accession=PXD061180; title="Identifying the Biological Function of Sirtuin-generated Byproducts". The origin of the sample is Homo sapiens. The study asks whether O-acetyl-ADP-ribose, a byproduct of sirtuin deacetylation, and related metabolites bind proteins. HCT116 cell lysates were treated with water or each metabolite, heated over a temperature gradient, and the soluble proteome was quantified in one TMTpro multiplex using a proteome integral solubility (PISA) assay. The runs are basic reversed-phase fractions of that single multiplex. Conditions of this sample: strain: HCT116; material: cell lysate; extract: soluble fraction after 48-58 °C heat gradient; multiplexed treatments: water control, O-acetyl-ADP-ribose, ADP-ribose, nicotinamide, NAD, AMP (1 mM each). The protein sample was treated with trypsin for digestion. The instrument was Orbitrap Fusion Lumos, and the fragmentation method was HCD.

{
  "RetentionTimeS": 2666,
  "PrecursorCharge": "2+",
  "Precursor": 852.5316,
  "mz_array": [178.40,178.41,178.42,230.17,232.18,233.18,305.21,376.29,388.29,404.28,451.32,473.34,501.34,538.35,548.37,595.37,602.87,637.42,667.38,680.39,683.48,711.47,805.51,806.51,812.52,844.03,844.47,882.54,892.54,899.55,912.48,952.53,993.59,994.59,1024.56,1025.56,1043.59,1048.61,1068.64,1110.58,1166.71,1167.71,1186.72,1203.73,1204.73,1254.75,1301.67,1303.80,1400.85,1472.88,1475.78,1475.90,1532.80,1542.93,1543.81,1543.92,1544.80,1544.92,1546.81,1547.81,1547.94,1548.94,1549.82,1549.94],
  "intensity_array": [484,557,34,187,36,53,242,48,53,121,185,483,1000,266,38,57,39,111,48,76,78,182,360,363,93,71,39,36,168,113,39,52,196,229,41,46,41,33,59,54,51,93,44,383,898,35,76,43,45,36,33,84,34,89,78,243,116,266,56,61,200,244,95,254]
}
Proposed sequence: (+304.21)-PVPITSPAVSK(+304.21) (confidence 0.99)
Error: +0.5 ppm
Protein's organism: Homo sapiens
Order not shown by the fragments: P1-V2, P3-I4, P7-A8
Identified fragments:
- intact tag, 305.21
- y1, 451.32
- a2, 473.34
- b2, 501.34
- y2, 538.35
- y3, 637.42
- a4, 683.48
- b4, 711.47
- y5, 805.51
- y5 isotope, 806.51
- b5, 812.52
- y6, 892.54
- b6, 899.55
- y7, 993.59
- y7 isotope, 994.59
- b9, 1166.71
- y9, 1203.73